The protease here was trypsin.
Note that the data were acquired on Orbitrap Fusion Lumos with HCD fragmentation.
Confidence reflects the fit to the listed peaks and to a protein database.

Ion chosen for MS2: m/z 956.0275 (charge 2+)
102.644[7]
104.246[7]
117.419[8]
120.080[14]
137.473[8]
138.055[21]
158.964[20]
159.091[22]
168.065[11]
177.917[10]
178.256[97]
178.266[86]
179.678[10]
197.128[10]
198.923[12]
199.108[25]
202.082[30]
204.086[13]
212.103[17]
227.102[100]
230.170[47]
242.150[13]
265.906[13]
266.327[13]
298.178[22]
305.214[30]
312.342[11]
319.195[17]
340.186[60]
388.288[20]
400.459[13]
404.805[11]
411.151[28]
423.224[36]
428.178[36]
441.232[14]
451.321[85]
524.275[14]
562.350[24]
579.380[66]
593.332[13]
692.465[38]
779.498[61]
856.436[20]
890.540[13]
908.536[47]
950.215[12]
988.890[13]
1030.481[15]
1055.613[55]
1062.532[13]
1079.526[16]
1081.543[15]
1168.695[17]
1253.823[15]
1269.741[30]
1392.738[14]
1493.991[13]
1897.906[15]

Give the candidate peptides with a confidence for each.
1. SNPELTTLFESIQK[TMTpro], very high

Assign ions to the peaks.
  451.321 y1
  579.380 y2
  692.465 y3
  779.498 y4
  908.536 y5
  1055.613 y6
  1168.695 y7
  1269.741 y8
  202.082 b2
  428.178 b4
  856.436 b8
  562.350 y2-17
  411.151 b4-17
  340.186 int. PEL
  441.232 int. PELT
  120.080 immonium F
  305.214 intact tag

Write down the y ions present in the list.
y1, y2, y3, y4, y5, y6, y7 and y8.

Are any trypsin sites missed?
No missed cleavages.

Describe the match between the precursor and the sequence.
Calculation gives m/z 956.0234, hence an error of +4.3 ppm.